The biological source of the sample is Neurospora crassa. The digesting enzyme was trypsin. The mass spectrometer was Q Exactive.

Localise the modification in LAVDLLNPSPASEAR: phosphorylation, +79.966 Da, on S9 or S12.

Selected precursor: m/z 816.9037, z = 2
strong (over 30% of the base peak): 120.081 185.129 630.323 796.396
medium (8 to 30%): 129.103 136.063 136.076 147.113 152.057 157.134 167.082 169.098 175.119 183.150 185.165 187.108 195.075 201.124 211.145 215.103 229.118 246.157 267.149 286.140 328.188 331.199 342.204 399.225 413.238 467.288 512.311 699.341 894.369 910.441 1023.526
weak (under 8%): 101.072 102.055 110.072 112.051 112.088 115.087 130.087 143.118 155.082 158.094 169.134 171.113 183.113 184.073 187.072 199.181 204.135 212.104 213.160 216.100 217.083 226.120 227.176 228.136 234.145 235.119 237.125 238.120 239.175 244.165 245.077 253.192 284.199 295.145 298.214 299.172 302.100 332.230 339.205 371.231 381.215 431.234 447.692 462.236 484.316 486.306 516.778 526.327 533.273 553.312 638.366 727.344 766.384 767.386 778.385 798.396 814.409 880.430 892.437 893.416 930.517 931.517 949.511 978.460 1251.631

y4+ at 462.236, y5+ at 533.273 and y6+ at 630.323 will fit S9 but will not fit S12. Site: S9. Peptide: LAVDLLNPS(ph)PASEAR.

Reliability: firm
Assignments:
- 102.06: Imm-E
- 112.09: Imm-R-NH3
- 157.13: a2+
- 158.09: y1-NH3+
- 175.12: y1+
- 185.13: b2+
- 246.16: y2+
- 284.20: b3+
- 286.14: internal AVD
- 328.19: internal VDL
- 342.20: internal DLL
- 371.23: a4+
- 381.22: b4-H2O+
- 399.23: b4+
- 447.69: y8++
- 462.24: y4+
- 484.32: a5+
- 512.31: b5+
- 533.27: y5+
- 630.32: y6+
- 699.34: y7-H3PO4+
- 796.40: y8-H3PO4+
- 894.37: y8+
- 910.44: y9-H3PO4+
- 1023.53: y10-H3PO4+
- 1251.63: y12-H3PO4+